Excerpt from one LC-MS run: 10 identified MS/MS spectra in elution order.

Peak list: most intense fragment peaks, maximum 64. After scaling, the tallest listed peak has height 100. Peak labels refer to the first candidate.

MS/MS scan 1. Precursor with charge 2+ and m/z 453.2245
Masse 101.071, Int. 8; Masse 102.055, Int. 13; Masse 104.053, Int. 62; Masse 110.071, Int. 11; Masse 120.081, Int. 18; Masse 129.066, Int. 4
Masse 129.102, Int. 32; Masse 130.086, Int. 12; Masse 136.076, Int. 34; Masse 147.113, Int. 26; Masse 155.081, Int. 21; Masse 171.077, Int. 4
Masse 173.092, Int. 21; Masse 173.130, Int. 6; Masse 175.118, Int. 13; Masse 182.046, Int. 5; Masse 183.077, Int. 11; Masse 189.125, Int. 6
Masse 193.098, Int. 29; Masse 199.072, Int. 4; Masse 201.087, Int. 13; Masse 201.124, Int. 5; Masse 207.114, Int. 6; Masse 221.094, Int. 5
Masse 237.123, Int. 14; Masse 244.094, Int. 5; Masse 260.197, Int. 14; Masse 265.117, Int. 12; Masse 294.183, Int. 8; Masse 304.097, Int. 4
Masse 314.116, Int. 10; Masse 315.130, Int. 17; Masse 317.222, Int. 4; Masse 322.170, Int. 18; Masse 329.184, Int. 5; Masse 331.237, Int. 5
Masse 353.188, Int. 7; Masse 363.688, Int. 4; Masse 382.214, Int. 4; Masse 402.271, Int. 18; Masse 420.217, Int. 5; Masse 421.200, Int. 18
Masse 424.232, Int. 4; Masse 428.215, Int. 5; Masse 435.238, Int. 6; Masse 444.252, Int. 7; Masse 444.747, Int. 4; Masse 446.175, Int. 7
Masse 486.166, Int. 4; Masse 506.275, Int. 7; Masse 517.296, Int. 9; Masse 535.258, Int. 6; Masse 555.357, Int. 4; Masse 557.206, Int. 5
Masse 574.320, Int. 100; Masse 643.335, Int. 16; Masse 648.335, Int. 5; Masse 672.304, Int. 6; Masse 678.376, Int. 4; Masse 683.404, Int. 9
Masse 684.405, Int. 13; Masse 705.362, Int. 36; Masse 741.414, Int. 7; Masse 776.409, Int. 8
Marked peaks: 147.113 -> y1 | 260.197 -> y2 | 331.237 -> y3 | 402.271 -> y4 | 517.296 -> y5 | 574.320 -> y6 | 705.362 -> y7 | 353.188 -> y7^2 | 776.409 -> y8 | 201.087 -> b2 | 129.102 -> y1-H2O | 130.086 -> y1-NH3 | 183.077 -> b2-H2O | 314.116 -> b3-H2O | 486.166 -> b5-H2O | 557.206 -> b6-H2O | 102.055 -> a1 | 173.092 -> a2 | 244.094 -> int(GDA) | 304.097 -> int(MGD) | 315.130 -> int(GDAA) | 104.053 -> imm M
Suggested sequence: EAMGDAAIK (prob. 99%)

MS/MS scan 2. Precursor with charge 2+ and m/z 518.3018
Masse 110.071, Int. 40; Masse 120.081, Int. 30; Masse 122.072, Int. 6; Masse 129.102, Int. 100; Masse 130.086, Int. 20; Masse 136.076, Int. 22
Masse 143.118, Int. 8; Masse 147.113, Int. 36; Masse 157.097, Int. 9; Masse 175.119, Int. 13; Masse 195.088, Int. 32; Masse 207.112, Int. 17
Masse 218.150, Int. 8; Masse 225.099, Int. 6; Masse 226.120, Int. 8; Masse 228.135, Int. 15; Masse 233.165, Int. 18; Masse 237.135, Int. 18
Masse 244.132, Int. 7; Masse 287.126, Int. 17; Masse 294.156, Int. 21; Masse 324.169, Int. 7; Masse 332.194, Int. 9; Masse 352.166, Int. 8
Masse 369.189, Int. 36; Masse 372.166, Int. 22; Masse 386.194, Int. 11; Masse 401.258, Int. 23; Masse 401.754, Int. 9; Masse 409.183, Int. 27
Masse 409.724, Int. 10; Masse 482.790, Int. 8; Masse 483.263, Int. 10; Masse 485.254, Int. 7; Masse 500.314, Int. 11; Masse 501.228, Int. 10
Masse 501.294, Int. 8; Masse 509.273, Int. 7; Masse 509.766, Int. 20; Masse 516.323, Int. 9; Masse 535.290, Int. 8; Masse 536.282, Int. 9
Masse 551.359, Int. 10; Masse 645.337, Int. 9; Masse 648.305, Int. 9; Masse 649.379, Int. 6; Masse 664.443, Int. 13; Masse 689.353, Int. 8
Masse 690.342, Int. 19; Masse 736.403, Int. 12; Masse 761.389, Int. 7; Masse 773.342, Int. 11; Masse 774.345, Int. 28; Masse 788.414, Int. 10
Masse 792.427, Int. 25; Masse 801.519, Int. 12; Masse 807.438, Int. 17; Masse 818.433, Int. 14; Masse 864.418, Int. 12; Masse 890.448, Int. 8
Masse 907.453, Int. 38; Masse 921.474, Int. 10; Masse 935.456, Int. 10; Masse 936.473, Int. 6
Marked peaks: 147.113 -> y1 | 551.359 -> y4 | 664.443 -> y5 | 401.258 -> y6^2 | 482.790 -> y7^2 | 372.166 -> b3 | 485.254 -> b4 | 648.305 -> b5 | 761.389 -> b6 | 129.102 -> y1-H2O | 130.086 -> y1-NH3 | 207.112 -> a2 | 110.071 -> imm H | 136.076 -> imm Y
Suggested sequence: AYHIYLKK (prob. 90%)

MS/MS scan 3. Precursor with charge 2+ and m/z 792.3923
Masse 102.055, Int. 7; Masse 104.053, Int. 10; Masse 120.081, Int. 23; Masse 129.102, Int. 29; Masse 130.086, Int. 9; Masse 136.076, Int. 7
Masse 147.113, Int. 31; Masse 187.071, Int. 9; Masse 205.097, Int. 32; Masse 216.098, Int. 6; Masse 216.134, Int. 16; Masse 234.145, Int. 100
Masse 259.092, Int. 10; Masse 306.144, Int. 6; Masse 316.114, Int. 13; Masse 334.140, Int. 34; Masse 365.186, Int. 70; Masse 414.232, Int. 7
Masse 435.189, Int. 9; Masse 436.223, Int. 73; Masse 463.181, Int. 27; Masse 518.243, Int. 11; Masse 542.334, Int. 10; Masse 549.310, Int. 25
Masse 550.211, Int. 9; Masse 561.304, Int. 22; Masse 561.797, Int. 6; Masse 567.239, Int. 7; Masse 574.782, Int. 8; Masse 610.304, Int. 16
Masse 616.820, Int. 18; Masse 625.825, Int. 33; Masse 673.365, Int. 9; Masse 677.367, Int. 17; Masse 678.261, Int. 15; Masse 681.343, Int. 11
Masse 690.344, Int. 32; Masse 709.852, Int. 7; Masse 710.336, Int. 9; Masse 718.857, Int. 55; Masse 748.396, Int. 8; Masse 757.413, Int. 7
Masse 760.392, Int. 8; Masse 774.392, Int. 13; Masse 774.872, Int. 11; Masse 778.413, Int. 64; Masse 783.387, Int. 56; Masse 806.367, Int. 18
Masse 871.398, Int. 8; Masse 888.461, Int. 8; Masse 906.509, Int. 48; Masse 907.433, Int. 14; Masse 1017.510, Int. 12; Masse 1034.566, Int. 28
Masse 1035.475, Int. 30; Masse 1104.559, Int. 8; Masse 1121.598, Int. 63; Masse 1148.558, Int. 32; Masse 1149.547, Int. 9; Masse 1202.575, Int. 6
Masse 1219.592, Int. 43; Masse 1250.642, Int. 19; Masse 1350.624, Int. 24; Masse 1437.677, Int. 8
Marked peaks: 147.113 -> y1 | 234.145 -> y2 | 365.186 -> y3 | 436.223 -> y4 | 549.310 -> y5 | 677.367 -> y6 | 778.413 -> y7 | 906.509 -> y8 | 1034.566 -> y9 | 1121.598 -> y10 | 561.304 -> y10^2 | 1250.642 -> y11 | 625.825 -> y11^2 | 690.344 -> y12^2 | 718.857 -> y13^2 | 205.097 -> b2 | 334.140 -> b3 | 463.181 -> b4 | 550.211 -> b5 | 806.367 -> b7 | 1035.475 -> b9 | 518.243 -> b9^2 | 1148.558 -> b10 | 574.782 -> b10^2 | 1219.592 -> b11 | 610.304 -> b11^2 | 1350.624 -> b12 | 1437.677 -> b13 | 129.102 -> y1-H2O | 130.086 -> y1-NH3 | 216.134 -> y2-H2O | 616.820 -> y11-H2O^2 | 681.343 -> y12-H2O^2 | 709.852 -> y13-H2O^2 | 1202.575 -> b11-NH3 | 710.336 -> b13-H2O^2 | 306.144 -> a3 | 435.189 -> a4 | 783.387 -> precursor-H2O^2 | 187.071 -> int(GE) | 216.098 -> int(SQ) | 259.092 -> int(EE) | 316.114 -> int(GEE) | 414.232 -> int(TQIA) | 102.055 -> imm E | 104.053 -> imm M | 120.081 -> imm F
Suggested sequence: FGEESQKTQIAMSK (prob. 99%)

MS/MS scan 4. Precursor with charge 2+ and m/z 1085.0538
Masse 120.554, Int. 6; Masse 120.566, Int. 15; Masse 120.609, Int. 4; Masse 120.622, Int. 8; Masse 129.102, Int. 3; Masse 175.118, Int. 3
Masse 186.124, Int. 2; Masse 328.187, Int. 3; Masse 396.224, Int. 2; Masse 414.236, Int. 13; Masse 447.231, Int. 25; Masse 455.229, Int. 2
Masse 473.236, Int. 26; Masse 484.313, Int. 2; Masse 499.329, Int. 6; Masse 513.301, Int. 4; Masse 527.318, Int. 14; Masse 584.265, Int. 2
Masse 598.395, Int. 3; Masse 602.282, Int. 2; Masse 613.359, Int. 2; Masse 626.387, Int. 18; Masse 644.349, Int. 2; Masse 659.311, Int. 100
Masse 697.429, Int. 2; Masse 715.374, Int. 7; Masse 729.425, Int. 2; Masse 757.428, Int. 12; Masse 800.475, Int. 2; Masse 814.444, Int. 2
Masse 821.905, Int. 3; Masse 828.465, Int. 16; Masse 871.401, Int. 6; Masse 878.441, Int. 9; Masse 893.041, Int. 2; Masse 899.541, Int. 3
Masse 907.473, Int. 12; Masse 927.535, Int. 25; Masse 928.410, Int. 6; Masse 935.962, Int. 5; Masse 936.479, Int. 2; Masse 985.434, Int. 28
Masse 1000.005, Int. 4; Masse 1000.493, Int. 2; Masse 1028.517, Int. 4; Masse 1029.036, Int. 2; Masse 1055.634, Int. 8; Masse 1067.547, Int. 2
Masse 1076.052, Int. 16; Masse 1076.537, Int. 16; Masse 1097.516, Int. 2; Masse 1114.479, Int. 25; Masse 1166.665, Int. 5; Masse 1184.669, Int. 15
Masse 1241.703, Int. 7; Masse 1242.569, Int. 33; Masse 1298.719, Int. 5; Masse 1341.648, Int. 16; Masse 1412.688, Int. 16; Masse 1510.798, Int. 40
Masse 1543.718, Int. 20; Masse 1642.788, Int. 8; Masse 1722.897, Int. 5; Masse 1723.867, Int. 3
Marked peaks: 175.118 -> y1 | 447.231 -> y4 | 659.311 -> y6 | 871.401 -> y8 | 928.410 -> y9 | 985.434 -> y10 | 1114.479 -> y11 | 1242.569 -> y12 | 1341.648 -> y13 | 1412.688 -> y14 | 1543.718 -> y15 | 1642.788 -> y16 | 821.905 -> y16^2 | 878.441 -> y17^2 | 935.962 -> y18^2 | 1000.005 -> y19^2 | 1028.517 -> y20^2 | 414.236 -> b4 | 527.318 -> b5 | 626.387 -> b6 | 757.428 -> b7 | 828.465 -> b8 | 927.535 -> b9 | 1055.634 -> b10 | 1184.669 -> b11 | 1241.703 -> b12 | 1298.719 -> b13 | 1510.798 -> b15 | 1722.897 -> b17 | 396.224 -> b4-H2O | 1166.665 -> b11-H2O | 598.395 -> a6 | 800.475 -> a8 | 899.541 -> a9 | 1076.052 -> precursor-H2O^2 | 1076.537 -> precursor-NH3^2 | 186.124 -> int(GK) | 328.187 -> int(DIV)
Suggested sequence: IGKDIVMAVKEGGPDPDSNAR (prob. 99%)

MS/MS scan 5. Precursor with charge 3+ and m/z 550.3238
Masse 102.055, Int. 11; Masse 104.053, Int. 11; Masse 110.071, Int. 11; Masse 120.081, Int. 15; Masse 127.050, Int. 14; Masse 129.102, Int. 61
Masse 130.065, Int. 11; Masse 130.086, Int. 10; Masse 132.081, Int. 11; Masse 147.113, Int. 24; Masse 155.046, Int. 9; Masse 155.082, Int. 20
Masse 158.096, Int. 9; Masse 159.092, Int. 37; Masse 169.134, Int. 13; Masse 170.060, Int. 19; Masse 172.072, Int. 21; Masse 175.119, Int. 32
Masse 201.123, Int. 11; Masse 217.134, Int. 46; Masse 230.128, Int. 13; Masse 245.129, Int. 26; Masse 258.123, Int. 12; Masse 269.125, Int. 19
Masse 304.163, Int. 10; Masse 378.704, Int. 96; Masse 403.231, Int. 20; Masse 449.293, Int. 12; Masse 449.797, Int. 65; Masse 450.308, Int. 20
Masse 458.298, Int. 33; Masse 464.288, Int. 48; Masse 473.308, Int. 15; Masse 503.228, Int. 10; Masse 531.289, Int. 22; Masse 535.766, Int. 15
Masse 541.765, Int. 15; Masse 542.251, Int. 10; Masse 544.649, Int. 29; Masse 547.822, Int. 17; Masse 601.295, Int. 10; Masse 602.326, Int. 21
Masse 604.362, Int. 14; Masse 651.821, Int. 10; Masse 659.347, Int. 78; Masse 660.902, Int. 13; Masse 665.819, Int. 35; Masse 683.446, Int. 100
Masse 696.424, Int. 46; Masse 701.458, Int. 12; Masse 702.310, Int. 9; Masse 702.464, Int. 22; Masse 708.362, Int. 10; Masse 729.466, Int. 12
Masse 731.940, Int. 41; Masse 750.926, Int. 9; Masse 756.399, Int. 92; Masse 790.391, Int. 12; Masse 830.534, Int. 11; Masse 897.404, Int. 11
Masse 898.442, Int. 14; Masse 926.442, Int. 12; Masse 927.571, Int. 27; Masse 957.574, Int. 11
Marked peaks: 147.113 -> y1 | 473.308 -> y4 | 729.466 -> y7 | 957.574 -> y9 | 547.822 -> y10^2 | 604.362 -> y11^2 | 660.902 -> y12^2 | 696.424 -> y13^2 | 731.940 -> y14^2 | 258.123 -> b2 | 129.102 -> y1-H2O | 130.086 -> y1-NH3 | 230.128 -> a2 | 544.649 -> precursor-NH3^3 | 110.071 -> imm H | 159.092 -> imm W
Suggested sequence: WAALLHDIGKAPTKK (prob. 99%)

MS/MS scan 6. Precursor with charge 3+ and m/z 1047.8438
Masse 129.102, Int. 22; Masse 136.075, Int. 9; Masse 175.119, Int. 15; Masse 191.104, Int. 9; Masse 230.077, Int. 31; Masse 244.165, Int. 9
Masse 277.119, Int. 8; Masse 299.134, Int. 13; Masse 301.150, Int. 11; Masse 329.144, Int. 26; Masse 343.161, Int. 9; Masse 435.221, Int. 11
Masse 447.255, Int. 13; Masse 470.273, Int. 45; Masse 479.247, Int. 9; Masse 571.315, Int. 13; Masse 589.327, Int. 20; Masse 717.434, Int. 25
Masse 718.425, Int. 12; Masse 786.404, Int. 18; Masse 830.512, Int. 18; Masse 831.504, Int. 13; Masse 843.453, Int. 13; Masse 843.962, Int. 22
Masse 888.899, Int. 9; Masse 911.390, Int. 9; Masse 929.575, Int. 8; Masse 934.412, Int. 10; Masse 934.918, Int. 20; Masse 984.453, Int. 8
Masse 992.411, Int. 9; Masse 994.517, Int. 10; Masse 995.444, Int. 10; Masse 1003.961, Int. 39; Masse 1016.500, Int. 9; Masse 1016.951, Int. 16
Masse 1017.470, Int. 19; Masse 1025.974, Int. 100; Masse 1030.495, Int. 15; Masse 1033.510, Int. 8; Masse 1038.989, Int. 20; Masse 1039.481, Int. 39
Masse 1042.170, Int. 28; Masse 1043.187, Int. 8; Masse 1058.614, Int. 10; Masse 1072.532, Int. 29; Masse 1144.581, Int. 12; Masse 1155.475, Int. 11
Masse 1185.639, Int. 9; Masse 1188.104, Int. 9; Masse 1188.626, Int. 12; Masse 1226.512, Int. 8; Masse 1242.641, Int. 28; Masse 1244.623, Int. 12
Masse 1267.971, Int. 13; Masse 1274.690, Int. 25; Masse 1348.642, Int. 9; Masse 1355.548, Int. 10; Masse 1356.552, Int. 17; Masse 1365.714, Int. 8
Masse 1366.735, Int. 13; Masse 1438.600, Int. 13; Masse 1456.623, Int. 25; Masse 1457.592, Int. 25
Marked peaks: 191.104 -> y2 | 447.255 -> y5 | 589.327 -> y7 | 717.434 -> y8 | 830.512 -> y9 | 929.575 -> y10 | 1058.614 -> y11 | 1274.690 -> y13 | 843.453 -> y17^2 | 992.411 -> b9 | 1155.475 -> b10 | 1226.512 -> b11 | 1355.548 -> b12 | 1456.623 -> b13 | 934.412 -> b17^2 | 301.150 -> y4-H2O | 571.315 -> y7-H2O | 786.404 -> y16-NH3^2 | 343.161 -> b4-H2O | 1438.600 -> b13-H2O | 1042.170 -> precursor-NH3^3 | 299.134 -> int(PSN) | 136.075 -> imm Y | 934.918 -> b17^2 isotope | 1356.552 -> b12 isotope
Suggested sequence: ATSTMEFSHYAETPSNISEEVIKAAKGATA (prob. 90%)

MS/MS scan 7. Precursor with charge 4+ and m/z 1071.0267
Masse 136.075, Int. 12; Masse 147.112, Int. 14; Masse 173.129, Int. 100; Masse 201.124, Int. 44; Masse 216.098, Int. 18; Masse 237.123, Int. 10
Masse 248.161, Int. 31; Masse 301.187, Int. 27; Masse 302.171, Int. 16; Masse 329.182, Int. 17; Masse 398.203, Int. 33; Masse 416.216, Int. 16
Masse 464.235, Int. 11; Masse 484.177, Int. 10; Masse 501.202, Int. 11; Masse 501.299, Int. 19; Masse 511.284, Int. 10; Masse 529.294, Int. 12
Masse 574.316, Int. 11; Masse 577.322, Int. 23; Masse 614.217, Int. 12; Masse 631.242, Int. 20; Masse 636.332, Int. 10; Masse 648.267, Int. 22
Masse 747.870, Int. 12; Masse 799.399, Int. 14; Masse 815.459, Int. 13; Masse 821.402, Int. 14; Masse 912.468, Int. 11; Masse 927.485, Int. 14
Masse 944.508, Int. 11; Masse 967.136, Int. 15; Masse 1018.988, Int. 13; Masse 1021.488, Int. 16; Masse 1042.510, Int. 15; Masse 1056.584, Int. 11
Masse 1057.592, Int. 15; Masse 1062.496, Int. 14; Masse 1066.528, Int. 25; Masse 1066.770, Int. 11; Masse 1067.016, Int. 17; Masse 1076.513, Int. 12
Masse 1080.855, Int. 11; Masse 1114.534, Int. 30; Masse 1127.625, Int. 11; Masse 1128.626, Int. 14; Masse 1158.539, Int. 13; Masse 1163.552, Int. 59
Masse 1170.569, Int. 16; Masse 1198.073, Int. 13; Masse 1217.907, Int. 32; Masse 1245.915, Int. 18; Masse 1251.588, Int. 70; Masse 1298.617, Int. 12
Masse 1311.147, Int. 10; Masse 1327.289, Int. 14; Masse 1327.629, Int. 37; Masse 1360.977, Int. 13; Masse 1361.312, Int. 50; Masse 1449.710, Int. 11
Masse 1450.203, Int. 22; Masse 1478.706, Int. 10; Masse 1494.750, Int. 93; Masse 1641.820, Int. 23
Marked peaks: 147.112 -> y1 | 248.161 -> y2 | 464.235 -> y4 | 577.322 -> y5 | 1018.988 -> y18^2 | 1076.513 -> y19^2 | 1311.147 -> y23^2 | 1449.710 -> y25^2 | 1042.510 -> y27^3 | 1080.855 -> y28^3 | 1114.534 -> y29^3 | 1163.552 -> y30^3 | 1217.907 -> y31^3 | 1251.588 -> y32^3 | 1327.289 -> y35^3 | 1360.977 -> y36^3 | 201.124 -> b2 | 302.171 -> b3 | 416.216 -> b5 | 529.294 -> b6 | 398.203 -> b5-H2O | 511.284 -> b6-H2O | 173.129 -> a2 | 501.299 -> a6 | 1066.528 -> precursor-H2O^4 | 1066.770 -> precursor-NH3^4 | 216.098 -> int(TGG) | 329.182 -> int(ITGG) | 136.075 -> imm Y | 1067.016 -> precursor-NH3^4 isotope | 1327.629 -> y35^3 isotope | 1361.312 -> y36^3 isotope | 1450.203 -> y25^2 isotope
Suggested sequence: SITGGITYFTDQVNYNLNKDFNGRKPVGDNPYDITDTK (prob. 90%)
Likely also present: SNNGQFPVQEELYDNFIK, 2+, precursor 1071.51. Ions: 501.202 -> b5 | 636.332 -> y5 | 648.267 -> b6 | 799.399 -> y6 | 1170.569 -> y9 | 1298.617 -> y10 | 1494.750 -> y12 | 1641.820 -> y13

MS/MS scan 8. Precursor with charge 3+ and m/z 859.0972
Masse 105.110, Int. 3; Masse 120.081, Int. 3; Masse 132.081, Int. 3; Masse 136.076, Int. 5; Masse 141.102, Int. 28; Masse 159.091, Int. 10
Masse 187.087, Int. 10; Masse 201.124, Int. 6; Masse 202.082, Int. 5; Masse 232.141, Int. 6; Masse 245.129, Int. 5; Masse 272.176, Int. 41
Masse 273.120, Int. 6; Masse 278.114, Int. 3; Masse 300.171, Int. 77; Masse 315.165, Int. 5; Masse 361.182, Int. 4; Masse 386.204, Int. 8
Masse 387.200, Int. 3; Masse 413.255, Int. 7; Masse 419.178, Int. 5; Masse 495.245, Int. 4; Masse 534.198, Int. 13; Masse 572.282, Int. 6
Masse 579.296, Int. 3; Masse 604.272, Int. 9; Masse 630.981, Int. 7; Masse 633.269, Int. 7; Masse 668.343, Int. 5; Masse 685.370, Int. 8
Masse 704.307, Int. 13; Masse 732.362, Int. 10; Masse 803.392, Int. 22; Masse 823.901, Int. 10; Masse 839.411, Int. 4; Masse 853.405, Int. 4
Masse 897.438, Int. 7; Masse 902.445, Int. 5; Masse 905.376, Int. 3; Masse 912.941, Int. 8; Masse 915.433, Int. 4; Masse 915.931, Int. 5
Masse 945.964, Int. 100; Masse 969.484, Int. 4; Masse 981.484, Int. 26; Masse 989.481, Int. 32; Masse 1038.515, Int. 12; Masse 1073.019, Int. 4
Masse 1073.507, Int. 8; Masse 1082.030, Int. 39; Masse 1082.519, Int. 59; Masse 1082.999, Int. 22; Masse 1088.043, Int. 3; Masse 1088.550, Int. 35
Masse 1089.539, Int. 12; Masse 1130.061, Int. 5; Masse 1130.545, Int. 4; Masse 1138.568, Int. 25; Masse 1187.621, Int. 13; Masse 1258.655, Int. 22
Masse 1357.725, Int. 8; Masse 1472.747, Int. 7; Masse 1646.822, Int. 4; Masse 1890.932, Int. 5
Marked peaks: 232.141 -> y2 | 361.182 -> y3 | 604.272 -> y5 | 732.362 -> y6 | 803.392 -> y7 | 989.481 -> y8 | 495.245 -> y8^2 | 1088.550 -> y9 | 1187.621 -> y10 | 1258.655 -> y11 | 1357.725 -> y12 | 1472.747 -> y13 | 823.901 -> y14^2 | 897.438 -> y15^2 | 1890.932 -> y16 | 945.964 -> y16^2 | 981.484 -> y17^2 | 1038.515 -> y18^2 | 1082.030 -> y19^2 | 1138.568 -> y20^2 | 300.171 -> b2 | 413.255 -> b3 | 685.370 -> b6 | 1073.019 -> y19-H2O^2 | 1073.507 -> y19-NH3^2 | 1130.061 -> y20-NH3^2 | 668.343 -> b6-NH3 | 272.176 -> a2 | 201.124 -> int(IS) | 202.082 -> int(SN) | 245.129 -> int(PF) | 273.120 -> int(SNA) | 315.165 -> int(ISN) | 386.204 -> int(ISNA) | 387.200 -> int(WIS) | 419.178 -> int(PFC[+71.0371]) | 633.269 -> int(PFC[+71.0371]DV) | 704.307 -> int(PFC[+71.0371]DVA) | 120.081 -> imm F | 159.091 -> imm W
Suggested sequence: LWISNAPFC[+71.0371]DVAVVWAKNEEGR (prob. 90%)

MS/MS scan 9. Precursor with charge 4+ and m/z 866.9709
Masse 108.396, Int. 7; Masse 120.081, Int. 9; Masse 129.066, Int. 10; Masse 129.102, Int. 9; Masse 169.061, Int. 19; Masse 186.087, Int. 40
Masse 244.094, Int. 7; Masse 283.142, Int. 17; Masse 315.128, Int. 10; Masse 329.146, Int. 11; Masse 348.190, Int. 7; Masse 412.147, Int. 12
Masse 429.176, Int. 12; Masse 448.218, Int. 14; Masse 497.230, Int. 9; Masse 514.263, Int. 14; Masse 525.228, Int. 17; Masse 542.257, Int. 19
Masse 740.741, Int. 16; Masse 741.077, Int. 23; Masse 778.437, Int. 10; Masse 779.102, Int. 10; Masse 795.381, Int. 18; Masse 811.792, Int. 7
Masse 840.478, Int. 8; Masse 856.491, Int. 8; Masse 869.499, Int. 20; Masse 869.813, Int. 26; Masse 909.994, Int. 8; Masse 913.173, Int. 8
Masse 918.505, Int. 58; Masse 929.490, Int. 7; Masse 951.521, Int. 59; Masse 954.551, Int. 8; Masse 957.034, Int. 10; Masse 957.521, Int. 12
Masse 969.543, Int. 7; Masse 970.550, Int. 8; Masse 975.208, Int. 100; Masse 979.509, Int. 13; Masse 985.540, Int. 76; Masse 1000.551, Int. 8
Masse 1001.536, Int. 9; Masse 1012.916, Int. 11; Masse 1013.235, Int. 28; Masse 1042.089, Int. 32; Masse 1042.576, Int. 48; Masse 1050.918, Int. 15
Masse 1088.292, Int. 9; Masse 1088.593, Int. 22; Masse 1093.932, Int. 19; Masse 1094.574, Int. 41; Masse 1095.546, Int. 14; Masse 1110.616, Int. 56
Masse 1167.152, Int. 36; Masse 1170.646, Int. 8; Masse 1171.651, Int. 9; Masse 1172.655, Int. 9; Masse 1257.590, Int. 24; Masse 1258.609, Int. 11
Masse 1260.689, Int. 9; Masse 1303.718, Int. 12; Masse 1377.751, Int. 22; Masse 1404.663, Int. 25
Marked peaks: 1000.551 -> y8 | 1260.689 -> y10 | 856.491 -> y15^2 | 957.034 -> y17^2 | 985.540 -> y18^2 | 1042.089 -> y19^2 | 1110.616 -> y20^2 | 740.741 -> y20^3 | 1167.152 -> y21^2 | 778.437 -> y21^3 | 840.478 -> y23^3 | 1303.718 -> y24^2 | 918.505 -> y25^3 | 951.521 -> y26^3 | 975.208 -> y27^3 | 1012.916 -> y28^3 | 1050.918 -> y29^3 | 1093.932 -> y30^3 | 186.087 -> b2 | 315.128 -> b3 | 429.176 -> b4 | 542.257 -> b5 | 169.061 -> b2-NH3 | 412.147 -> b4-NH3 | 525.228 -> b5-NH3 | 1094.574 -> b22-NH3^2 | 514.263 -> a5 | 244.094 -> int(EN) | 283.142 -> int(NPA) | 120.081 -> imm F | 741.077 -> y20^3 isotope
Suggested sequence: GQENIAVFSSVIHLGSNPALLGFIC[+71.0371]RPTTVPR (prob. 90%)

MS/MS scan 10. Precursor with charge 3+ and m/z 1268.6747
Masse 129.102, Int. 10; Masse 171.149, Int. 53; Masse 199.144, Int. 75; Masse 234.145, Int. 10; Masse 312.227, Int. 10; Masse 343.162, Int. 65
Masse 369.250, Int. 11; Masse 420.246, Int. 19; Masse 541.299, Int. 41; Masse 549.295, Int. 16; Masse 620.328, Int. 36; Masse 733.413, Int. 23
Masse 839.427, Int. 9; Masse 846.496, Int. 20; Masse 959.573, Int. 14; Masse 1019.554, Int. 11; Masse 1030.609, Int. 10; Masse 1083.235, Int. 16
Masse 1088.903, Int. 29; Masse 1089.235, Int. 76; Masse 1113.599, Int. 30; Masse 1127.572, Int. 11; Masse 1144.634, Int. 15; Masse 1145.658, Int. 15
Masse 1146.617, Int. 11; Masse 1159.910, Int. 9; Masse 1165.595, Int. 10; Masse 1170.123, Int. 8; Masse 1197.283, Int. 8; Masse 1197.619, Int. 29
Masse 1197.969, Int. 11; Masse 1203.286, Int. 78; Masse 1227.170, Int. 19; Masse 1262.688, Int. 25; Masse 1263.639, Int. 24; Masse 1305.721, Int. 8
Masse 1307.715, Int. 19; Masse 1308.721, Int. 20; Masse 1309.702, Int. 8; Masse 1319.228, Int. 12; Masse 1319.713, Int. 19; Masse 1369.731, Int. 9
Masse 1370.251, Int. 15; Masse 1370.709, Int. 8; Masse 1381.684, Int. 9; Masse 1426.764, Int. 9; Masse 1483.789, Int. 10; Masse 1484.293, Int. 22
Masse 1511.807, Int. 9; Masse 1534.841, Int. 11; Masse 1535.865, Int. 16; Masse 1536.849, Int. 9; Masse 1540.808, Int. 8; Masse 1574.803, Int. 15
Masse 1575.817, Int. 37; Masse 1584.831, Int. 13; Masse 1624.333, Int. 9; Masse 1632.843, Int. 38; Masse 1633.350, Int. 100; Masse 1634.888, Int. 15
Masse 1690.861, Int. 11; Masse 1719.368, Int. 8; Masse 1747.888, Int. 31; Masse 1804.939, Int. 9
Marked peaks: 234.145 -> y2 | 420.246 -> y4 | 549.295 -> y5 | 620.328 -> y6 | 733.413 -> y7 | 846.496 -> y8 | 959.573 -> y9 | 1030.609 -> y10 | 1307.715 -> y12 | 1534.841 -> y14 | 199.144 -> b2 | 312.227 -> b3 | 369.250 -> b4 | 541.299 -> b6 | 839.427 -> b9 | 129.102 -> y1-H2O | 1309.702 -> y25-H2O^2 | 1574.803 -> y30-H2O^2 | 1263.639 -> b13-H2O | 171.149 -> a2 | 343.162 -> int(IGGD) | 1308.721 -> y12 isotope
Suggested sequence: VVIGGDPSNNNTLANISTSGKMVNLYNALLLAESVSK (prob. 90%)

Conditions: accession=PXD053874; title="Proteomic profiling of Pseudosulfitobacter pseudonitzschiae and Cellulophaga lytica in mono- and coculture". The study covers Cellulophaga lytica and Pseudosulfitobacter pseudonitzschiae. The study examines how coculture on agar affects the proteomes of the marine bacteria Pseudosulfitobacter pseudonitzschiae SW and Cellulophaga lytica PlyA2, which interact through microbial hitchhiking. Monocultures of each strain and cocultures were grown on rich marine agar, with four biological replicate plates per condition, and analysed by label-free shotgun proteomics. Sample conditions: material: cells from agar colonies; medium: RMAR agar (1.2% agar). Proteins were subjected to digestion with trypsin. Spectra from Orbitrap Exploris 480, fragmentation method HCD.